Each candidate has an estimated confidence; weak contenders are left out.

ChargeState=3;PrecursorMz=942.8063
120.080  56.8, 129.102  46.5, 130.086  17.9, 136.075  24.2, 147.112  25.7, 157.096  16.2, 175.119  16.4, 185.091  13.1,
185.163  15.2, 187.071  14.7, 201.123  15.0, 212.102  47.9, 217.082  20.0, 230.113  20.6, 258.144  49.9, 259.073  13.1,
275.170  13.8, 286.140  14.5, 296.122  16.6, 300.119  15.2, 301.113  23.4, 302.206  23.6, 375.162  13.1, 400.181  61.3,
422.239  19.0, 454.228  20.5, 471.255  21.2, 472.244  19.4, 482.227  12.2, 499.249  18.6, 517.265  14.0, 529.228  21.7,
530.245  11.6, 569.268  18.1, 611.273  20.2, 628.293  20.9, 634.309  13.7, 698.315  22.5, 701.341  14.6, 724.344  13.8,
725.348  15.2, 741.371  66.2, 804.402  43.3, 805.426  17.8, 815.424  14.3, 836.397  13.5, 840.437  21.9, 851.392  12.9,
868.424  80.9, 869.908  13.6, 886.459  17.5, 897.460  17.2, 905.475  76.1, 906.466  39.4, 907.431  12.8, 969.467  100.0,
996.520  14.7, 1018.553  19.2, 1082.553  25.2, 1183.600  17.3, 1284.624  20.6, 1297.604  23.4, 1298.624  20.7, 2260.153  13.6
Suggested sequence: VGENVEIVGVTDTQTTTITGIEM(ox)FQK
Conf.: 99%
PTMs: oxidation on M23; Share of listed intensity explained: 68%; Protein: Elongation factor Tu, chloroplastic (tufA, A0T0K6); Protein positions: 249-274; Taxon: Phaeodactylum tricornutum; Neutral mass: 2825.397 Da; Residues whose order the peaks leave open: V1-G2, T11-T16, G20-I21
Explained peaks: 120.080 = imm F, 129.102 = a2+, 130.086 = y1-NH3+, 147.112 = y1+, 157.096 = b2+, 187.071 = internal GE, 201.123 = internal VT, 212.102 = internal TQ-H2O, 217.082 = internal TD, 230.113 = internal TQ, 258.144 = a3+, 275.170 = y2+, 286.140 = b3+, 301.113 = internal GEN, 400.181 = b4+, 422.239 = y3+, 471.255 = a5+, 482.227 = b5-NH3+, 499.249 = b5+, 569.268 = y4+, 611.273 = b6-NH3+, 628.293 = b6+, 634.309 = y11-NH3++, 698.315 = y5+, 724.344 = b7-NH3+, 741.371 = b7+, 840.437 = b8+, 851.392 = y7-NH3+, 868.424 = y7+, 897.460 = b9+, 905.475 = y8-CH4SO+, 907.431 = y16-NH3++, 969.467 = y8+, 996.520 = b10+, 1018.553 = y9-CH4SO+, 1082.553 = y9+, 1183.600 = y10+

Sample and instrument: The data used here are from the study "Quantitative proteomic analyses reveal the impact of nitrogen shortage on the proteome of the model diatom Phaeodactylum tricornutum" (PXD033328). Sample from Phaeodactylum tricornutum. Recorded for this sample: strain: Pt1 CCMP2561; material: cells; time: 7 days. Peptides were produced with trypsin as the protease. The spectra come from Q Exactive HF, and fragmentation was by HCD.